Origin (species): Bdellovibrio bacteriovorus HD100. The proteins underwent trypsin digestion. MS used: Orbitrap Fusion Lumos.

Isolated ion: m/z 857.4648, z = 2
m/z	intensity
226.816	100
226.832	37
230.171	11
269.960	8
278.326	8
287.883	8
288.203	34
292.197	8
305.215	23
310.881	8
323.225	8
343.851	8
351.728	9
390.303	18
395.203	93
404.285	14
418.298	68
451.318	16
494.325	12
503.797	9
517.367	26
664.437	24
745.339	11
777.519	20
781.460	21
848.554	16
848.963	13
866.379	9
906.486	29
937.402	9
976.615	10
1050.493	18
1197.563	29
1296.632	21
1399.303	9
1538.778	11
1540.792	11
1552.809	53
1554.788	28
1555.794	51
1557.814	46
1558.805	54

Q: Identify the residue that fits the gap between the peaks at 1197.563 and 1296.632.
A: The observed gap, 99.069, agrees with the residue mass of valine (V), 99.068.

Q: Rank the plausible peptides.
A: {"(tmtpro)-LVFLAQNNDGYR": "99%"}

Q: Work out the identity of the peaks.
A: 395.203 y3, 418.298 b1, 1197.563 y10, 517.367 b2, 664.437 b3, 305.215 tag ion, 1296.632 y11, 777.519 b4, 390.303 a1, 1050.493 y9, 848.554 b5, 976.615 b6, 866.379 y7

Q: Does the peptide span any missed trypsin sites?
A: None were missed.

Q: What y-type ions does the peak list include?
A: y3, y7, y9, y10 and y11.

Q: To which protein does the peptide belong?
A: DNA polymerase III subunit alpha (dnaE, Q6MLD4), residues 91 to 102.